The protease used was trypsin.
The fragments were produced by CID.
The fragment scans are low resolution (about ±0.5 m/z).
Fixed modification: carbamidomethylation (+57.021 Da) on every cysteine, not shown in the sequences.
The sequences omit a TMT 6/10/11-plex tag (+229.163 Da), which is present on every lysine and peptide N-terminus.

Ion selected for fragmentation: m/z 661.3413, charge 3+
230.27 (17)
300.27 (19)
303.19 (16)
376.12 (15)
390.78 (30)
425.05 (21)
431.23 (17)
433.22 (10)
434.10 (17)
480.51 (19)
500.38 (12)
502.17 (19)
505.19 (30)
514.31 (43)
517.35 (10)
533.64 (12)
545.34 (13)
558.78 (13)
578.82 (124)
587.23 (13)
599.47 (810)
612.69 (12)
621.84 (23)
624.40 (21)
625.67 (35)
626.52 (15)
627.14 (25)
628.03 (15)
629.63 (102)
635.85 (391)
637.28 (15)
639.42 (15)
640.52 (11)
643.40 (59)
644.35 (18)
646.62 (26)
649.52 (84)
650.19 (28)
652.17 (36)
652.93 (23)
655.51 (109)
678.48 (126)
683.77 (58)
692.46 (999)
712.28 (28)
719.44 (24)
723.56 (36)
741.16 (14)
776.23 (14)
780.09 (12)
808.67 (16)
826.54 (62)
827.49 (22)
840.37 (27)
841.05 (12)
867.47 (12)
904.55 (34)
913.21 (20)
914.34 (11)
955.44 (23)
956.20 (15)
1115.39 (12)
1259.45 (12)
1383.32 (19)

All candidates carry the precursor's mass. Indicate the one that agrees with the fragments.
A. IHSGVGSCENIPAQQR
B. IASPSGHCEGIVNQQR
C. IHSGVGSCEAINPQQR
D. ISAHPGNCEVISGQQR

A. Number of matched b and y ions: 26 for A, 11 for B, 18 for C and 8 for D.

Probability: 99%
Peak identities:
  390.78 b_6^2
  514.31 b_8^2
  578.82 b_9^2
  599.47 y_5
  624.40 b_4
  635.85 b_10^2
  655.51 precursor-H2O^3
  692.46 b_11^2
  712.28 y_6
  723.56 b_5
  826.54 y_7
  827.49 y_7 13C
  840.37 b_14^2
  904.55 b_15^2
  955.44 y_8